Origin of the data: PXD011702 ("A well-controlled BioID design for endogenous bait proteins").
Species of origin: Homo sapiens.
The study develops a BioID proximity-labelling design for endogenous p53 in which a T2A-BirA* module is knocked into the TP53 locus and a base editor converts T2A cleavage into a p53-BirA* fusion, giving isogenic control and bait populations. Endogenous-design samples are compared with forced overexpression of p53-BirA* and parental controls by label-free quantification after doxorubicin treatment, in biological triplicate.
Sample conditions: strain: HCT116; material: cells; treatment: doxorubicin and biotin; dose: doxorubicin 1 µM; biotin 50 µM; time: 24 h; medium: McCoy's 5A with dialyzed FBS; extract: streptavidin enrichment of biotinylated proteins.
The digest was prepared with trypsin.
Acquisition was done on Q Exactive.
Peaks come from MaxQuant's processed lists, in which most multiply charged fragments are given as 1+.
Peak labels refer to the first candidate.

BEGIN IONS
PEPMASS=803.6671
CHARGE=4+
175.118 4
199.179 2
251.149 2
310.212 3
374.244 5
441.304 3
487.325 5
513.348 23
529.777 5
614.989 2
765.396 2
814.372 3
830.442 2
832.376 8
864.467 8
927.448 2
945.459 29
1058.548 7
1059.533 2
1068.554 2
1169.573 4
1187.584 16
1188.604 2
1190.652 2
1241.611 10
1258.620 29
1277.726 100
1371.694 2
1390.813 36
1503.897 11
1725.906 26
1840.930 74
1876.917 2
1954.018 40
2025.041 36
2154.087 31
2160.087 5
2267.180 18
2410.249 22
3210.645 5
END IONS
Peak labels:
175.118  y1+ +R
513.348  y4+ +KPL
1277.726  y11+
1390.813  y12+ +L
1503.897  y13+ +I
1725.906  y14+ +C(cys)
1840.930  y15+ +D
1954.018  y16+ +L
2025.041  y17+ +A
2154.087  y18+ +E
2267.180  y19+ +L
832.376  b9+
945.459  b10+ +L
1058.548  b11+ +L
529.777  b11++
1187.584  b12+ +E
1258.620  b13+ +A
1371.694  b14+ +L
1068.554  y18-H2O++
814.372  b9-H2O+
927.448  b10-H2O+
1169.573  b12-H2O+
Leading candidate: KDGNASGTTLLEALDC(cys)ILPPTRPTDKPLR
How sure: low
Measured neutral mass: 3210.639 Da